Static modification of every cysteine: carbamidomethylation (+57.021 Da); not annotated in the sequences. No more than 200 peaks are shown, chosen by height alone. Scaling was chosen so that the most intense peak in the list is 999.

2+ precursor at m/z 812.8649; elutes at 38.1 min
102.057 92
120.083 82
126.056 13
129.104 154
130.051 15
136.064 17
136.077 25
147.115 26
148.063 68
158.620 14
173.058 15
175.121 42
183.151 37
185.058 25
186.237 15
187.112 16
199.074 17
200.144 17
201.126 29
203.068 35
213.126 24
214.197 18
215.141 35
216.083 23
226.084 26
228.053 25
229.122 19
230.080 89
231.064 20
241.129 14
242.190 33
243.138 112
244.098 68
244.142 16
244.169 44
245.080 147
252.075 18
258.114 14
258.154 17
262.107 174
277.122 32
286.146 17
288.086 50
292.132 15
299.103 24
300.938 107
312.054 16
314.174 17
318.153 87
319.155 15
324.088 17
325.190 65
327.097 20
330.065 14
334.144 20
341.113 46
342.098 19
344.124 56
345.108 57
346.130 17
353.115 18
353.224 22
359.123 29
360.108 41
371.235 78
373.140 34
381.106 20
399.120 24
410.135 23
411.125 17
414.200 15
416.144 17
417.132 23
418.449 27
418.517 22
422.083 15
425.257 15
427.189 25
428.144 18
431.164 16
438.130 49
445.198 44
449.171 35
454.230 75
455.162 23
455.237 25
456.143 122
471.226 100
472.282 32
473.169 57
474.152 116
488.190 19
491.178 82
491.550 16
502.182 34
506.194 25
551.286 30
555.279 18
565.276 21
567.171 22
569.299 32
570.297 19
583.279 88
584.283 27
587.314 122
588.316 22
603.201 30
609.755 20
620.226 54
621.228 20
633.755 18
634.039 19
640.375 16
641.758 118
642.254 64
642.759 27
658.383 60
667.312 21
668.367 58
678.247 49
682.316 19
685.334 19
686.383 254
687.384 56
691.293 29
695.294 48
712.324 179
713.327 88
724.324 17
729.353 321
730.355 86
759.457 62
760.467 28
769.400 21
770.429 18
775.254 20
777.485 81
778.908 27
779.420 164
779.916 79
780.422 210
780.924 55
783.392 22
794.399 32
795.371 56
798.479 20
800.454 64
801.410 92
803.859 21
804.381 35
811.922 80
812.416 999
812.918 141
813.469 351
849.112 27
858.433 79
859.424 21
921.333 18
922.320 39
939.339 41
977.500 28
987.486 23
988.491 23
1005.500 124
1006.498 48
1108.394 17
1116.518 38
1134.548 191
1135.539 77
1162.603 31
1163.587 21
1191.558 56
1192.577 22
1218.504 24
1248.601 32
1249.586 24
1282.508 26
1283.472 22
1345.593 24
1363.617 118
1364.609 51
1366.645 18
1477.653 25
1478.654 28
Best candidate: KIETDVN(+0.98)GFEGGDNE
Est. probability: 0.99
Theoretical neutral mass: 1623.6900 Da | Cleavages seen: 13 of 14 | Protein match: Putative transcriptional regulator, TetR family (BTBSAS_160026, A0A1D2JTL8) | Taxon: Brochothrix thermosphacta | Measured neutral mass: 1623.715 Da | Residues the ladder does not order: K1-I2
Peaks accounted for: 102.06 is imm(E), 120.08 is imm(F), 130.05 is y1-18, 148.06 is y1, 214.20 is a2, 230.08 is internal GGD, 242.19 is b2, 244.10 is y2-18, 245.08 is y2-17, 262.11 is y2, 334.14 is internal GFE, 344.12 is internal GGDN, 346.13 is internal ETD, 353.22 is b3-18, 359.12 is y3-18, 360.11 is y3-17, 371.24 is b3, 416.14 is y4-18, 417.13 is y4-17, 445.20 is internal ETDV, 449.17 is internal N(+0.98)GFE, 472.28 is b4, 473.17 is y5-18, 474.15 is y5-17, 491.18 is y5, 569.30 is b5-18, 570.30 is b5-18 isotope, 587.31 is b5, 588.32 is b5 isotope, 603.20 is y6-17, 620.23 is y6, 621.23 is y6 isotope, 658.38 is a6, 668.37 is b6-18, 682.32 is b13(2+), 686.38 is b6, 687.38 is b6 isotope, 783.39 is b7-18, 801.41 is b7, 803.86 is prec-18(2+), 858.43 is b8, 921.33 is y9-18, 922.32 is y9-17, 939.34 is y9, 977.50 is a9, 987.49 is b9-18, 988.49 is b9-18 isotope, 1005.50 is b9, 1006.50 is b9 isotope, 1134.55 is b10, 1191.56 is b11, 1248.60 is b12, 1345.59 is b13-18, 1363.62 is b13, 1364.61 is b13 isotope, 1477.65 is b14, 1478.65 is b14 isotope

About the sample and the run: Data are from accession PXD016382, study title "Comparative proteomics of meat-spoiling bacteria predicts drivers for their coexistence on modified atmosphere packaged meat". Proteins were proteolysed with trypsin. Acquisition details: instrument Q Exactive HF-X, fragmentation HCD.